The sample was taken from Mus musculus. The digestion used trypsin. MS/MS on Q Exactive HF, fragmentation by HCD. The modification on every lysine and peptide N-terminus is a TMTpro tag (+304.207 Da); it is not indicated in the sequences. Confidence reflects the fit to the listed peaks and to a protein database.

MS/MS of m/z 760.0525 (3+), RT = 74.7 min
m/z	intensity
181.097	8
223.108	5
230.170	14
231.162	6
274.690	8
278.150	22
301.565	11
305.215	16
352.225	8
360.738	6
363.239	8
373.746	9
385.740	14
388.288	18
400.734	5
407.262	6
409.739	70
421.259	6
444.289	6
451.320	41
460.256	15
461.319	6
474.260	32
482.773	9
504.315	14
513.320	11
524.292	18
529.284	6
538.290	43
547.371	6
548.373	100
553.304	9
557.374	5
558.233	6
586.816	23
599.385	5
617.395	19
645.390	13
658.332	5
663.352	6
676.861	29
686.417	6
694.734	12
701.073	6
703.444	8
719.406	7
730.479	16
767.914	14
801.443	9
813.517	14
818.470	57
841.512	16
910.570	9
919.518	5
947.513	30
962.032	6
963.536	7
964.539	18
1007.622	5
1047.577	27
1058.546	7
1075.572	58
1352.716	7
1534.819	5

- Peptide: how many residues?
  13 amino acid residues.

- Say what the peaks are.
  y1 +K = 451.320 | y2 +P = 548.373 | y2(2+) = 274.690 | b1 +R = 461.319 | b1(2+) = 231.162 | b3 +LE = 703.444 | b3(2+) = 352.225 | b4 +D = 818.470 | b4(2+) = 409.739 | b5 +E = 947.513 | b5(2+) = 474.260 | b6 +Q = 1075.572 | b6(2+) = 538.290 | b7(2+) +P = 586.816 | y3-H3PO4 = 617.395 | y4-H3PO4 = 730.479 | y7-H3PO4(2+) = 553.304 | b2-NH3 = 557.374 | b3-NH3 = 686.417 | b4-NH3 = 801.443 | b4-H2O(2+) = 400.734 | b6-NH3 = 1058.546 | b6-H2O(2+) = 529.284 | b9-H3PO4 = 1352.716 | b9-H3PO4(2+) = 676.861 | a5 = 919.518 | a6 = 1047.577 | tag ion = 305.215

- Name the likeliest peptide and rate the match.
  RLEDEQPPT[+79.9663]LS[+79.9663]PK (prob. 0.99)

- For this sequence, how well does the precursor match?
  From the calculated m/z, 760.0508, an error of +2.3 ppm follows.

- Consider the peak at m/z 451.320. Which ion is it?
  Ion y1 is the peak at m/z 451.320: the last residue (K), charge 1+.

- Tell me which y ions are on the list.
  y1 and y2.

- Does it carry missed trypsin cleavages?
  Cleavage did not occur after R1; the total is 1.